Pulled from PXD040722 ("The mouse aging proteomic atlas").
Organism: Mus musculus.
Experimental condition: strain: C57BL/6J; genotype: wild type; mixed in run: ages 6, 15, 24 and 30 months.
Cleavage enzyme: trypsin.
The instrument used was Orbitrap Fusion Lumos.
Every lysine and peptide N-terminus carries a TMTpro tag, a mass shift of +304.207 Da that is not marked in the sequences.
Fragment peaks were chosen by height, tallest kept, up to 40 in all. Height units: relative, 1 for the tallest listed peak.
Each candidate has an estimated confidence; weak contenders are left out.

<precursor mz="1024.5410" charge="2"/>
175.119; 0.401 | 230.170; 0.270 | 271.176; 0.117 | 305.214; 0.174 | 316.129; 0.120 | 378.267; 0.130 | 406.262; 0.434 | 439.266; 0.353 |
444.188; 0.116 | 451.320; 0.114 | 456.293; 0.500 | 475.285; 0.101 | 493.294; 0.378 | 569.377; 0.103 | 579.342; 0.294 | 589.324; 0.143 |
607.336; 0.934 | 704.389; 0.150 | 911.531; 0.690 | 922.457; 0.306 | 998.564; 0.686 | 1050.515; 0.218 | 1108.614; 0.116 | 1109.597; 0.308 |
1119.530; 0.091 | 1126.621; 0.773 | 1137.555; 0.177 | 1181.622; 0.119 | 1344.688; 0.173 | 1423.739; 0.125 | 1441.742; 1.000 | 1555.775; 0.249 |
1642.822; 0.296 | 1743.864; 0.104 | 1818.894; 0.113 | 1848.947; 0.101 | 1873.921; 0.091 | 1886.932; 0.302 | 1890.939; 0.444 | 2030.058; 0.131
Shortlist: {"TSNPW[Dioxidation]QSPSGTLPALR": 0.90}
Mods: dioxidation on W5
Molecular formula: C83[13C]7H143N23[15N]2O29
Explained intensity: 85%
Backbone bonds with an ion: 10 of 15
Order not fixed by the main ion series: P8-T11, P13-L15
Fragment matches: 175.119: y1; 271.176: y2-NH3; 305.214: tag ion; 316.129: int. PW[Dioxidation]; 378.267: a1; 406.262: b1; 439.266: y4-NH3; 444.188: int. PW[Dioxidation]Q; 456.293: y4; 475.285: b2-H2O; 493.294: b2; 569.377: y5; 579.342: a3; 589.324: b3-H2O; 607.336: b3; 704.389: b4; 911.531: y9; 922.457: b5; 998.564: y10; 1050.515: b6; 1108.614: y11-H2O; 1109.597: y11-NH3; 1119.530: b7-H2O; 1126.621: y11; 1137.555: b7; 1344.688: y12; 1423.739: y13-H2O; 1441.742: y13; 1555.775: y14; 1642.822: y15; 1743.864: b14-NH3